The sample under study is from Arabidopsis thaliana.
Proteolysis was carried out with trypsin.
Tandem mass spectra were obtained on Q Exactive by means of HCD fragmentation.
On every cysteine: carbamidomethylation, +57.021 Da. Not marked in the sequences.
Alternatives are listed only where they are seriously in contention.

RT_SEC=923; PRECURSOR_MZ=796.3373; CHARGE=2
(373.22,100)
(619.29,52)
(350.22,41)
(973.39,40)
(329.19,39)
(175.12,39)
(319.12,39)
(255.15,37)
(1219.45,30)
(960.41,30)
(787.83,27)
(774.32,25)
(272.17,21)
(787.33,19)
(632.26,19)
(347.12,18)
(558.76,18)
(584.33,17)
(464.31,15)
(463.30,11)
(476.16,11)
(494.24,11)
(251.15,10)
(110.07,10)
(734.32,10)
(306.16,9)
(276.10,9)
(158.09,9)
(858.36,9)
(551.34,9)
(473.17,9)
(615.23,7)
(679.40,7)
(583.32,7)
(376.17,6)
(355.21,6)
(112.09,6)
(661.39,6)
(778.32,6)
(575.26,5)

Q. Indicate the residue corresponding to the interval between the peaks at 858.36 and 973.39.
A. The gap equals 115.03 and corresponds to aspartate (D), which has a residue mass of 115.03.

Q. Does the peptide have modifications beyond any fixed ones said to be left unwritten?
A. None.

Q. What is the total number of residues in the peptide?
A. The peptide is 12 residues long.

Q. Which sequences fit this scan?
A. CWERPEDMDTPR, 0.99

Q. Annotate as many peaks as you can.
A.
- y3, 373.22
- y5, 619.29
- b7, 973.39
- y1, 175.12
- a2, 319.12
- y2-17, 255.15
- b9, 1219.45
- y8, 960.41
- precursor-17^2, 787.83
- y2, 272.17
- precursor-18^2, 787.33
- b4, 632.26
- b2, 347.12
- y9^2, 558.76
- b3, 476.16
- y6, 734.32
- y1-17, 158.09
- b6, 858.36
- internal PEDM, 473.17
- b4-17, 615.23
- y3-18, 355.21
- imm R-17, 112.09

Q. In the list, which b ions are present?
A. b2, b3, b4, b6, b7 and b9.

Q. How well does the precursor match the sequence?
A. The m/z should be 796.3350 in theory, so the error is +2.8 ppm.